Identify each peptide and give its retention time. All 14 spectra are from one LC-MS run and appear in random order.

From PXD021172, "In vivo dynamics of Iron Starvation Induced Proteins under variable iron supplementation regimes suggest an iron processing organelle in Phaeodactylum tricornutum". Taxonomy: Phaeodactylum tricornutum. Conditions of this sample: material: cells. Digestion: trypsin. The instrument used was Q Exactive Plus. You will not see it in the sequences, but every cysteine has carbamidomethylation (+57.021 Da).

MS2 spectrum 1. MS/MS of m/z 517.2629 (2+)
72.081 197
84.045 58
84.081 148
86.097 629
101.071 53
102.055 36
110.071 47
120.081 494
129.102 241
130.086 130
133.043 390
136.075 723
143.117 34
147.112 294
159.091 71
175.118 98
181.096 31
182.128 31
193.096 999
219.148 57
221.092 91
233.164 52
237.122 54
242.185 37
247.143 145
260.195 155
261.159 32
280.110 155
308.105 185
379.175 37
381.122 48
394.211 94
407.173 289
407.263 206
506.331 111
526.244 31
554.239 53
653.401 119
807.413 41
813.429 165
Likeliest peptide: GYCFVFLK
Confidence: high
Other possibilities: none close
Peak identities: 72.081 Imm-V, 84.081 Imm-K-NH3, 86.097 Imm-L/I, 120.081 Imm-F, 129.102 y(1)-H2O, 130.086 y(1)-NH3, 133.043 Imm-C(cam), 136.075 Imm-Y, 147.112 y(1), 193.096 a(2), 219.148 int. FV-CO, 221.092 b(2), 233.164 int. FL-CO, 242.185 y(2)-H2O, 247.143 int. FV, 260.195 y(2), 261.159 int. FL, 280.110 int. CF-CO, 308.105 int. CF, 381.122 b(3), 394.211 int. FVF, 407.173 int. CFV, 407.263 y(3), 506.331 y(4), 554.239 int. CFVF, 653.401 y(5), 813.429 y(6)
Elution time: 58.0 minutes

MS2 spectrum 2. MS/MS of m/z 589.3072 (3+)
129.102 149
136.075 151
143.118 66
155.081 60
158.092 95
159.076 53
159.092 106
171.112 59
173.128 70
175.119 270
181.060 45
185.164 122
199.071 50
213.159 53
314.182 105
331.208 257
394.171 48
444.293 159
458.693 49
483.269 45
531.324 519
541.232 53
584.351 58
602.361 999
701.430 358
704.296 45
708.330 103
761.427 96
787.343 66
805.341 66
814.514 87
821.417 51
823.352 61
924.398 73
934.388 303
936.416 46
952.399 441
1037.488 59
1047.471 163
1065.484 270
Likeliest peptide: EDTGRYTELVASLGVR
Confidence: high
Other possibilities: none close
Peak identities: 136.075 Imm-Y, 143.118 int. VA-CO, 158.092 y(1)-NH3, 159.076 int. TG, 171.112 int. VA, 175.119 y(1), 185.164 int. LV-CO, 213.159 int. LV, 314.182 y(3)-NH3, 331.208 y(3), 444.293 y(4), 531.324 y(5), 541.232 b(5)-H2O, 584.351 y(6)-H2O, 602.361 y(6), 701.430 y(7), 704.296 b(6)-H2O, 761.427 y(14)^2+, 805.341 b(7)-H2O, 814.514 y(8), 823.352 b(7), 924.398 a(8), 934.388 b(8)-H2O, 952.399 b(8), 1037.488 a(9), 1047.471 b(9)-H2O, 1065.484 b(9)
Elution time: 54.6 minutes

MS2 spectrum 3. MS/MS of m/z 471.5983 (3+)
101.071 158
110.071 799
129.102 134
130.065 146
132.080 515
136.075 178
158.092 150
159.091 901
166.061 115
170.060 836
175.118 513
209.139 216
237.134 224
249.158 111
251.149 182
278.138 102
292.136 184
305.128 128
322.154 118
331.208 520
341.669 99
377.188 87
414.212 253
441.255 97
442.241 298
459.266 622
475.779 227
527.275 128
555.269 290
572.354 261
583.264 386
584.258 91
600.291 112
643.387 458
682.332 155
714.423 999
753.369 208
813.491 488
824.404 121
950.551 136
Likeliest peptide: WYIHVAALQGVR
Confidence: high
Other possibilities: none close
Peak identities: 101.071 Imm-Q, 110.071 Imm-H, 136.075 Imm-Y, 158.092 y(1)-NH3, 159.091 Imm-W, 175.118 y(1), 209.139 int. HV-CO, 237.134 int. HV, 251.149 int. IH, 322.154 a(2), 331.208 y(3), 414.212 int. YIH, 441.255 y(4)-H2O, 442.241 y(4)-NH3, 459.266 y(4), 475.779 y(9)^2+, 572.354 y(5), 600.291 b(4), 643.387 y(6), 714.423 y(7), 813.491 y(8), 950.551 y(9)
Elution time: 50.0 minutes

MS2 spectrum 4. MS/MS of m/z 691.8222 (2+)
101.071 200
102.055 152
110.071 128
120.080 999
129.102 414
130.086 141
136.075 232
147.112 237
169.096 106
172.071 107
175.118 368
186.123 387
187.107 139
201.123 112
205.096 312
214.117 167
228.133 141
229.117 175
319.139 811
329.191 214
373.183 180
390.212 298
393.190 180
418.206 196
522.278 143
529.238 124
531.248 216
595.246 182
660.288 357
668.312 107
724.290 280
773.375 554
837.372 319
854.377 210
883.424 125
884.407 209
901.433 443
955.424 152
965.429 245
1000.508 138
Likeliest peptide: FGNVQLESDAM[Oxidation]R
Confidence: high
Other possibilities: none close
Peak identities: 101.071 Imm-Q, 102.055 Imm-E, 120.080 Imm-F, 175.118 y(1), 205.096 b(2), 319.139 b(3), 329.191 y(3)-CH4SO, 390.212 a(4), 393.190 y(3), 418.206 b(4), 529.238 b(5)-NH3, 531.248 y(5)-CH4SO, 595.246 y(5), 660.288 y(6)-CH4SO, 724.290 y(6), 773.375 y(7)-CH4SO, 837.372 y(7), 901.433 y(8)-CH4SO, 965.429 y(8), 1000.508 y(9)-CH4SO
Elution time: 32.5 minutes

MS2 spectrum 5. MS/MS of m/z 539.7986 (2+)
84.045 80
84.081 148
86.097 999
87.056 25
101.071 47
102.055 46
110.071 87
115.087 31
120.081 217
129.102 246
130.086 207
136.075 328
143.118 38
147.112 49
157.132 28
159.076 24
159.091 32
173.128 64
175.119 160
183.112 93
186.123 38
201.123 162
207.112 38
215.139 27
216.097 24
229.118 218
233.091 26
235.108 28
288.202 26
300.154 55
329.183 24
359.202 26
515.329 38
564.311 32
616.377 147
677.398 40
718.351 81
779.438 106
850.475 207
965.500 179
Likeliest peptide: IDAYTNLIR
Confidence: high
Other possibilities: none close
Peak identities: 86.097 Imm-L/I, 87.056 Imm-N, 136.075 Imm-Y, 175.119 y(1), 201.123 a(2), 207.112 int. AY-CO, 216.097 int. TN, 229.118 b(2), 235.108 int. AY, 288.202 y(2), 300.154 b(3), 329.183 int. TNL, 515.329 y(4), 616.377 y(5), 779.438 y(6), 850.475 y(7), 965.500 y(8)
Elution time: 44.1 minutes

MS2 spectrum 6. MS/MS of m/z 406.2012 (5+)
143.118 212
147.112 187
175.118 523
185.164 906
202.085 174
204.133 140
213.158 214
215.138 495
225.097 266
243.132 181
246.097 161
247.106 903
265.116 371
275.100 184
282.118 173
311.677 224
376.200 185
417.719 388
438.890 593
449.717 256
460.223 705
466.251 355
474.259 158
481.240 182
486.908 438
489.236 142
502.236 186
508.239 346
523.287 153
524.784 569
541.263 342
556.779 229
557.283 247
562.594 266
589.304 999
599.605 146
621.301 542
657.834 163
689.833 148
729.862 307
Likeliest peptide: VLEYGSHETLM[Oxidation]ERPHGR
Confidence: high
Other possibilities: none close
Peak identities: 175.118 y(1), 185.164 a(2), 213.158 b(2), 282.118 int. GSH, 311.677 y(5)^2+, 376.200 y(6)^2+, 417.719 y(7)-CH4SO^2+, 449.717 y(7)^2+, 460.223 y(11)^3+, 466.251 y(4), 481.240 int. HETL, 489.236 y(12)^3+, 508.239 y(13)^3+, 524.784 y(9)-CH4SO^2+, 556.779 y(9)^2+, 557.283 y(9)^2+ isotope, 562.594 y(14)^3+, 589.304 y(10)-CH4SO^2+, 621.301 y(10)^2+, 657.834 y(11)-CH4SO^2+, 689.833 y(11)^2+
Elution time: 17.3 minutes

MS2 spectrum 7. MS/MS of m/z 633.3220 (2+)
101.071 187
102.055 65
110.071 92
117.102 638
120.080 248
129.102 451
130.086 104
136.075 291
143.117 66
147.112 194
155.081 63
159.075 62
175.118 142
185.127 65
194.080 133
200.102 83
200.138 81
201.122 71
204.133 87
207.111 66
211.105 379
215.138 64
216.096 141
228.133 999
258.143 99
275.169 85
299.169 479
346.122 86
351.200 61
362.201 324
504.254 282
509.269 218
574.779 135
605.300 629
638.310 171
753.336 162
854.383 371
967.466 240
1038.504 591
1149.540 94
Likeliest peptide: VQALTDEFSQK
Confidence: high
Other possibilities: none close
Peak identities: 101.071 Imm-Q, 102.055 Imm-E, 120.080 Imm-F, 129.102 y(1)-H2O, 130.086 y(1)-NH3, 147.112 y(1), 185.127 int. AL, 200.102 int. QA, 200.138 a(2), 211.105 b(2)-NH3, 215.138 int. LT, 216.096 int. SQ, 228.133 b(2), 258.143 y(2)-NH3, 275.169 y(2), 299.169 b(3), 346.122 int. TDE, 362.201 y(3), 509.269 y(4), 574.779 y(10)-H2O^2+, 638.310 y(5), 753.336 y(6), 854.383 y(7), 967.466 y(8), 1038.504 y(9), 1149.540 y(10)-NH3
Elution time: 35.9 minutes

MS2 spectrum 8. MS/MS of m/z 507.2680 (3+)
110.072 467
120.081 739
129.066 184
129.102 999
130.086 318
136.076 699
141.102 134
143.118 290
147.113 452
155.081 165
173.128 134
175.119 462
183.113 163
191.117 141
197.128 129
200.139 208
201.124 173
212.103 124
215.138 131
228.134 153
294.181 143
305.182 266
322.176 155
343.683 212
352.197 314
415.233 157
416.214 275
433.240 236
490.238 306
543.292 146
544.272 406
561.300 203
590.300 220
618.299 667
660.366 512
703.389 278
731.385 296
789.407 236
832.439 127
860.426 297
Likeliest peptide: AFRDQLEVQQGTK
Confidence: high
Other possibilities: none close
Peak identities: 120.081 Imm-F, 129.102 y(1)-H2O, 130.086 y(1)-NH3, 147.113 y(1), 191.117 a(2), 200.139 int. VQ-CO, 228.134 int. VQ, 305.182 y(3), 322.176 y(6)-NH3^2+, 415.233 y(4)-H2O, 416.214 y(4)-NH3, 433.240 y(4), 490.238 b(4), 543.292 y(5)-H2O, 544.272 b(9)^2+, 561.300 y(5), 590.300 a(5), 618.299 b(5), 660.366 y(6), 703.389 a(6), 731.385 b(6), 789.407 y(7), 860.426 b(7)
Elution time: 23.6 minutes

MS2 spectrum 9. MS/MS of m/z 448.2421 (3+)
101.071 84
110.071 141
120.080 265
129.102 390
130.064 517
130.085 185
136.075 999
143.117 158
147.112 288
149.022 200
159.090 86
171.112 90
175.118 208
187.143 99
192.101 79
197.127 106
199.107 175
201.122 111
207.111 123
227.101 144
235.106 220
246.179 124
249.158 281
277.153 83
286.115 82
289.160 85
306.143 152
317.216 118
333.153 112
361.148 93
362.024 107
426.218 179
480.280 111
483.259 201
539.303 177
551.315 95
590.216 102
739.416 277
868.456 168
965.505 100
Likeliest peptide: IYTPESLLHNR
Confidence: high
Other possibilities: none close
Peak identities: 110.071 Imm-H, 136.075 Imm-Y, 175.118 y(1), 249.158 a(2), 277.153 b(2), 289.160 y(2), 426.218 y(3), 483.259 y(8)^2+, 539.303 y(4), 739.416 y(6), 868.456 y(7), 965.505 y(8)
Elution time: 38.6 minutes

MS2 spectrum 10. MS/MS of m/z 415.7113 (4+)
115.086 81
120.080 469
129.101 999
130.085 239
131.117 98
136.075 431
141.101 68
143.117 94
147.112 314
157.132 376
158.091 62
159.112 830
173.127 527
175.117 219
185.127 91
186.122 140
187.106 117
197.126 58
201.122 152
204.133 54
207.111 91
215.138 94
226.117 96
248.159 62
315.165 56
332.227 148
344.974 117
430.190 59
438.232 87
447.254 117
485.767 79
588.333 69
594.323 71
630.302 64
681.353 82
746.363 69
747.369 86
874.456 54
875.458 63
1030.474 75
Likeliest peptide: SVSIDKADYSFDGKK
Confidence: high
Other possibilities: none close
Peak identities: 120.080 Imm-F, 129.101 y(1)-H2O, 130.085 y(1)-NH3, 136.075 Imm-Y, 147.112 y(1), 159.112 a(2), 173.127 int. SI-CO, 186.122 int. GK, 187.106 b(2), 201.122 int. SI, 315.165 int. DKA, 332.227 y(3), 430.190 int. DKAD, 447.254 y(4), 594.323 y(5), 681.353 y(6), 1030.474 y(9)
Elution time: 26.3 minutes

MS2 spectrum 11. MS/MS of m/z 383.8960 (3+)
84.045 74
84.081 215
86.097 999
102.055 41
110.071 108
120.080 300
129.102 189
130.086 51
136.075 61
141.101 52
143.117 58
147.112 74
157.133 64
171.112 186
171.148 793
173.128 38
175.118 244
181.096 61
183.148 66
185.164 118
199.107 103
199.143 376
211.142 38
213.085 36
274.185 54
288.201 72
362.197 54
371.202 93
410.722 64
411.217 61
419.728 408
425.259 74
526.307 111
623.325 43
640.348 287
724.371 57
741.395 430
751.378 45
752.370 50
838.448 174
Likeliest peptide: VVLPTNTHLR
Confidence: high
Other possibilities: none close
Peak identities: 86.097 Imm-L/I, 110.071 Imm-H, 171.112 int. PT-CO, 171.148 a(2), 175.118 y(1), 181.096 int. PT-H2O, 183.148 int. LP-CO, 199.107 int. PT, 199.143 b(2), 211.142 int. LP, 288.201 y(2), 362.197 y(6)-H2O^2+, 371.202 y(6)^2+, 410.722 y(7)-H2O^2+, 411.217 y(7)-NH3^2+, 419.728 y(7)^2+, 425.259 y(3), 526.307 y(4), 623.325 y(5)-NH3, 640.348 y(5), 724.371 y(6)-NH3, 741.395 y(6), 838.448 y(7)
Elution time: 26.0 minutes

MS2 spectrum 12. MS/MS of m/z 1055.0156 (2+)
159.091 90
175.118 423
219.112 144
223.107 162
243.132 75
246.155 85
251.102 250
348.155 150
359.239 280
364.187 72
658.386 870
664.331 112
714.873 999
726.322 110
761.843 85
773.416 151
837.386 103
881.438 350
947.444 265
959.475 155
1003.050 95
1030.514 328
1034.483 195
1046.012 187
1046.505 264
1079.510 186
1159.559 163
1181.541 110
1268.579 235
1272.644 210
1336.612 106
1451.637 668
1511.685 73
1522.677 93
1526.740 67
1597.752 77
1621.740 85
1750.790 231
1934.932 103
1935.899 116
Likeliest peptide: FAEFADRIEAGEDAVEIAR
Confidence: high
Other possibilities: none close
Peak identities: 175.118 y(1), 219.112 b(2), 243.132 int. IE, 246.155 y(2), 348.155 b(3), 359.239 y(3), 658.386 y(6), 714.873 y(13)^2+, 726.322 b(13)^2+, 761.843 b(14)^2+, 773.416 y(7), 837.386 b(7), 881.438 y(16)^2+, 959.475 y(9), 1030.514 y(10), 1046.012 precursor-H2O^2+, 1046.505 precursor-NH3^2+, 1079.510 b(9), 1159.559 y(11), 1272.644 y(12), 1336.612 b(12), 1451.637 b(13), 1522.677 b(14), 1526.740 y(14)-NH3, 1621.740 b(15), 1750.790 b(16)
Elution time: 54.5 minutes

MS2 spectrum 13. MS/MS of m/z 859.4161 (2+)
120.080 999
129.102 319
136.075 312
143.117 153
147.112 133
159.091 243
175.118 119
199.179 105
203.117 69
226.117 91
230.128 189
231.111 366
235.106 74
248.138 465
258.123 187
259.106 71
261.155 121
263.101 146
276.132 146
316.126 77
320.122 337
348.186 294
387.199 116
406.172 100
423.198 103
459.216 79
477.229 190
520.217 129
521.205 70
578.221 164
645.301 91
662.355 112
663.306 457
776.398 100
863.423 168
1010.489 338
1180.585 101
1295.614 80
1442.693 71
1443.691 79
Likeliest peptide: QFFDGIFSIWESNK
Confidence: high
Other possibilities: none close
Peak identities: 120.080 Imm-F, 129.102 y(1)-H2O, 147.112 y(1), 159.091 Imm-W, 235.106 int. FS, 248.138 a(2), 258.123 b(2)-H2O, 259.106 b(2)-NH3, 261.155 y(2), 263.101 int. FD, 276.132 b(2), 316.126 int. WE, 320.122 int. FDG, 348.186 y(3), 387.199 int. SIW, 406.172 b(3)-NH3, 423.198 b(3), 459.216 y(4)-H2O, 477.229 y(4), 520.217 b(4)-H2O, 521.205 b(4)-NH3, 578.221 b(5)-NH3, 645.301 y(5)-H2O, 663.306 y(5), 776.398 y(6), 863.423 y(7), 1010.489 y(8), 1180.585 y(10), 1295.614 y(11), 1442.693 y(12), 1443.691 y(12) isotope
Elution time: 86.6 minutes

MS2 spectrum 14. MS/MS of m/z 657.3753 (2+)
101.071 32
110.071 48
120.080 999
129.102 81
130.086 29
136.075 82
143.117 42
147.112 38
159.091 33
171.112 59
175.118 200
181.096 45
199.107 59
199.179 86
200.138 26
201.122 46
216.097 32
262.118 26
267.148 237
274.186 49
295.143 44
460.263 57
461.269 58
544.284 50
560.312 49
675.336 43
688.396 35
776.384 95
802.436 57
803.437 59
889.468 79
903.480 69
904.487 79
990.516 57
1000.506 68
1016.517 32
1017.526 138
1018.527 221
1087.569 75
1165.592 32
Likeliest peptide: LLPTLTDLANSR
Confidence: high
Other possibilities: none close
Peak identities: 175.118 y(1), 199.179 a(2), 544.284 y(10)^2+, 560.312 y(5), 675.336 y(6), 776.384 y(7), 889.468 y(8), 990.516 y(9), 1087.569 y(10)
Elution time: 57.1 minutes